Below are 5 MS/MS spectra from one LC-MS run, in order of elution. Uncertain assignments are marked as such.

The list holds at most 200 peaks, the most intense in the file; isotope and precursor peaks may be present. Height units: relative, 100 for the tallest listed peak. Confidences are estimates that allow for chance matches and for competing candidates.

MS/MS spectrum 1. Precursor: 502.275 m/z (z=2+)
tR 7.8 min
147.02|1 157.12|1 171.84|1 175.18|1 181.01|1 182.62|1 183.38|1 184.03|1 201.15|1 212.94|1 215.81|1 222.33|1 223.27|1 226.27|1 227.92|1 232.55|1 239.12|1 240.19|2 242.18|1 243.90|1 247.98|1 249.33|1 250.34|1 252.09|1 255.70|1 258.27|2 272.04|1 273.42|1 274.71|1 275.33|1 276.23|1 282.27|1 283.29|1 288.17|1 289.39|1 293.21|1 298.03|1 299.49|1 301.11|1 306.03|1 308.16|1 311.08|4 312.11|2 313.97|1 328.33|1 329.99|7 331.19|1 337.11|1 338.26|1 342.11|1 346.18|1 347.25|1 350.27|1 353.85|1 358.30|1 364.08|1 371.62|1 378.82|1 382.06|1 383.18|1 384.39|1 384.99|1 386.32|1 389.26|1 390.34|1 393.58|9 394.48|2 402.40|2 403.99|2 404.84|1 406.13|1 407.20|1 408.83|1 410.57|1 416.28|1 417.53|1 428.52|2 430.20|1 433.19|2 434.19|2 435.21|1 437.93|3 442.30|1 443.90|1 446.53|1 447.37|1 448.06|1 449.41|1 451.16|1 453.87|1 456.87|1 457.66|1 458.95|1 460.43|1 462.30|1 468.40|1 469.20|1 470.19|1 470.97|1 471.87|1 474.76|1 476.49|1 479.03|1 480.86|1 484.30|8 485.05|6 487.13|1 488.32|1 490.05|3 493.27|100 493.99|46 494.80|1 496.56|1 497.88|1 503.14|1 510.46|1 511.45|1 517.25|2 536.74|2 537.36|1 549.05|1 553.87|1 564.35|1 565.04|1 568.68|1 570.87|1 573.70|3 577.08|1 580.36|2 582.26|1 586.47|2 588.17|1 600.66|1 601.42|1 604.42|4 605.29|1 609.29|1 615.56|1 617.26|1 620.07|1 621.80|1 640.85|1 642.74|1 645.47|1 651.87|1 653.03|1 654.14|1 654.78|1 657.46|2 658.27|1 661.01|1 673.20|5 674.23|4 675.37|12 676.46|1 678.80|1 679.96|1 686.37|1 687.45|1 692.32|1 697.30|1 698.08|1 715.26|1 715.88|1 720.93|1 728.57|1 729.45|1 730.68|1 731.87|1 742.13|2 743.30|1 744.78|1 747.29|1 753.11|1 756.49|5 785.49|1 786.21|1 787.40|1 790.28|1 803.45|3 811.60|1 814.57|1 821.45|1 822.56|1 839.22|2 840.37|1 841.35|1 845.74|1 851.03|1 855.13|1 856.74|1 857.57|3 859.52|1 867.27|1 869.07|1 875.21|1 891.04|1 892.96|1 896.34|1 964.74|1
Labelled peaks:
403.99	y3 +KEK
604.42	y5 +SL
675.37	y6 +A
803.45	y7 +Q
402.40	y7^2+
437.93	y8^2+ +A
586.47	y5-18
311.08	b3-18
839.22	b8-18
393.58	y7-18^2+ or y7-17^2+
493.27	p-18^2+
404.84	y3 iso1
605.29	y5 iso1
676.46	y6 iso1
840.37	b8-18 iso1
Peptide: EAQASLKEK
ID confidence: near certain

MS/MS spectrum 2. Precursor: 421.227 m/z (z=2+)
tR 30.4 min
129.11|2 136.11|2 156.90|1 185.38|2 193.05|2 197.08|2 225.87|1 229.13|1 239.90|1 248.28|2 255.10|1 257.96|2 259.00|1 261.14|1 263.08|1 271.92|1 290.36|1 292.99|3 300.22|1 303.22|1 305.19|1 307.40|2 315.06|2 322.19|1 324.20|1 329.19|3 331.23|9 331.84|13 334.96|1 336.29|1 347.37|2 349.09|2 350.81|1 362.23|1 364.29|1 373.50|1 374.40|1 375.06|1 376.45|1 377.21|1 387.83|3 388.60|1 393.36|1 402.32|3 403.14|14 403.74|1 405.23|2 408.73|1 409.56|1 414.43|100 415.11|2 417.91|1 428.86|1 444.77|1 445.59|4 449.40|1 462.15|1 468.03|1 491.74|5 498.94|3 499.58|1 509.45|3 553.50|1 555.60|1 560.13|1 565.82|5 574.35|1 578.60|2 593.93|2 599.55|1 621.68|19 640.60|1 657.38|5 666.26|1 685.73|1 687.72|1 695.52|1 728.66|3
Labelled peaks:
248.28	y2 +TK
657.38	y5 +FFD
329.19	y5^2+
129.11	y1-18
Peptide: IAFFDTK
ID confidence: toss-up

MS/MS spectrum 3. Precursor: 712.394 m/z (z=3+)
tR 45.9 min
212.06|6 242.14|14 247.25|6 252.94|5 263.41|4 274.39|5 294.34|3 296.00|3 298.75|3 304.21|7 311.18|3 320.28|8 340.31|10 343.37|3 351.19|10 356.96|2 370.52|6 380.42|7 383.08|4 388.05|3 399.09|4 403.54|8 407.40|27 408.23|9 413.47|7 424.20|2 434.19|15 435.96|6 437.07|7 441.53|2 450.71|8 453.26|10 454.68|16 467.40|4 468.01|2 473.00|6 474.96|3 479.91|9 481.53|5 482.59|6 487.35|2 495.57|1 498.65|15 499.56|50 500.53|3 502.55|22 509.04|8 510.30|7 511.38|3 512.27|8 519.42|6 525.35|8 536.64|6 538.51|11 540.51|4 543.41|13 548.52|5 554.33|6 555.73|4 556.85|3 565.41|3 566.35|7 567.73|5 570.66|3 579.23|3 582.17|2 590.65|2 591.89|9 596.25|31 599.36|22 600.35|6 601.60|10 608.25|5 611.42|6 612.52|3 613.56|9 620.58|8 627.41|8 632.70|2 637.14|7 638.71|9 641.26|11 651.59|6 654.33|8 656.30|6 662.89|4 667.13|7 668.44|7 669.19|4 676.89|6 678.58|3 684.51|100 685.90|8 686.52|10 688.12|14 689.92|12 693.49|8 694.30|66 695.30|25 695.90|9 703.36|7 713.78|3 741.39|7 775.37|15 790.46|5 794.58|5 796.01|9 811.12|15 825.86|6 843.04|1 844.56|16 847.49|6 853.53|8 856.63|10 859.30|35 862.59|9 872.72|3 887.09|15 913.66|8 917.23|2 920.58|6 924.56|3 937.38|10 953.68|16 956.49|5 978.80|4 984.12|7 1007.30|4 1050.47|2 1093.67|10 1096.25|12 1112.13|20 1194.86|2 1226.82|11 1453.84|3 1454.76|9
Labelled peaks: no assignments
Peptide: none found

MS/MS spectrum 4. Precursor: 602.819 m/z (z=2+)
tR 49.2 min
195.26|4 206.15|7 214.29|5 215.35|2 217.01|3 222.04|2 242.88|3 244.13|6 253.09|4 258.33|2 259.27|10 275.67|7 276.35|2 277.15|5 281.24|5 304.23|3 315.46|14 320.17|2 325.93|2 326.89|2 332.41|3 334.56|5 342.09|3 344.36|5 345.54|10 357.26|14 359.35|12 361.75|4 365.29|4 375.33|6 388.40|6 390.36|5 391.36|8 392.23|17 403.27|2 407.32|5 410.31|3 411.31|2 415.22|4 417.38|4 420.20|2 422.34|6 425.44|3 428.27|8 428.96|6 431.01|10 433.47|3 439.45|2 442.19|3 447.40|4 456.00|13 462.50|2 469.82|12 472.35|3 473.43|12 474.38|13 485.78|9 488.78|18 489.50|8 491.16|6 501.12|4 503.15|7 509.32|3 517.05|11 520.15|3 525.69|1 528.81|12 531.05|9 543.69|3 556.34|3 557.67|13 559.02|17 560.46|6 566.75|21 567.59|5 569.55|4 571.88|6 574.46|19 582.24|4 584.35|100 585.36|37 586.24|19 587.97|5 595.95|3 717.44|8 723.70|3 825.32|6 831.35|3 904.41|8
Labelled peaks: no assignments
Peptide: unassigned

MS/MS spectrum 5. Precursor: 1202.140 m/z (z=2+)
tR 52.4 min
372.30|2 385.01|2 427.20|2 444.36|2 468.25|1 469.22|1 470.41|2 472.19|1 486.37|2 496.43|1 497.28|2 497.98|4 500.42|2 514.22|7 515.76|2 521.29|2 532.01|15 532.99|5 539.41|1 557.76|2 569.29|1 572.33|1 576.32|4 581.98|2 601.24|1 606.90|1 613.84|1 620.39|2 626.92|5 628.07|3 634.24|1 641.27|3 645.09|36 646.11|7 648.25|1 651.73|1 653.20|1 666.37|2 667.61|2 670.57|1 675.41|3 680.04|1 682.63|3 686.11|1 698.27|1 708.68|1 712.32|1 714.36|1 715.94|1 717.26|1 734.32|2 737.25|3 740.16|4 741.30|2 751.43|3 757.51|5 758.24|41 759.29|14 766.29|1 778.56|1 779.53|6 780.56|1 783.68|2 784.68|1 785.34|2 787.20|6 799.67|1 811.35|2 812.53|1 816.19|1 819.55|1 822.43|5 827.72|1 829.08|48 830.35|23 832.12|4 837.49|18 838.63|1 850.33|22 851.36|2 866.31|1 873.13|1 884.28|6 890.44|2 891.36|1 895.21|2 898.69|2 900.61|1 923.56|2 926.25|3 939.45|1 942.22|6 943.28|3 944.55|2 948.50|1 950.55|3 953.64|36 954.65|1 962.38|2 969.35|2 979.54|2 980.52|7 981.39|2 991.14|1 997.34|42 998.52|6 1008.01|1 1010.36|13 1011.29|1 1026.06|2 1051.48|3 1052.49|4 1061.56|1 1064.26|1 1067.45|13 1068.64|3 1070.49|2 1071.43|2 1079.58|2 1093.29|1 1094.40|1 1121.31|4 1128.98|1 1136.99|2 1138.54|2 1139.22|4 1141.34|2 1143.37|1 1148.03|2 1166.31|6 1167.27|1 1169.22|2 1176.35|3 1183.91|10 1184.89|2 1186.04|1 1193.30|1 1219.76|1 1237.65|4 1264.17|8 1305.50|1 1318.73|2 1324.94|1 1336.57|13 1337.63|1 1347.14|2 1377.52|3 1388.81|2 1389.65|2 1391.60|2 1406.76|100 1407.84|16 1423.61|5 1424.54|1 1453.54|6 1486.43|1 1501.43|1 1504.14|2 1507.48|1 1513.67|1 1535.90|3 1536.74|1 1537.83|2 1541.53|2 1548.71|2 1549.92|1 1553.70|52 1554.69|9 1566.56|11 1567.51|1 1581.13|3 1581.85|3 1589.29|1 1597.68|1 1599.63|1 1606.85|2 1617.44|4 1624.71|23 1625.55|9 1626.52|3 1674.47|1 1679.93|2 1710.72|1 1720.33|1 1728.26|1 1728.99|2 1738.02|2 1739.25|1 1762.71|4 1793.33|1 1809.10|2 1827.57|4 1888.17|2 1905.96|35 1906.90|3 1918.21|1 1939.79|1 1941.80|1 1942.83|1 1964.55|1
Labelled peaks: no assignments
Peptide: unassigned

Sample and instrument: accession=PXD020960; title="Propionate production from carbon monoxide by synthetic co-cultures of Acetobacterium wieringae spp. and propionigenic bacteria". Species in the dataset: Acetobacterium wieringae and Anaerotignum neopropionicum DSM 3847. Sample details: strain: Acetobacterium wieringae strain JM + Anaerotignum neopropionicum DSM 3847; material: cell pellet; treatment: carbon monoxide with 20 mM acetate; medium: basal medium with 1 mM formate, 0.1 g/L yeast extract, 20 mM acetate, CO/N2/CO2 (50:30:20) headspace; time: day 4; extract: SDS lysate, in-gel trypsin digest; fraction: gel slice 1. Enzymatic digestion was performed using trypsin. The instrument in this experiment was LTQ Orbitrap; ions were fragmented by CID. Fragment tolerance: 0.5 m/z.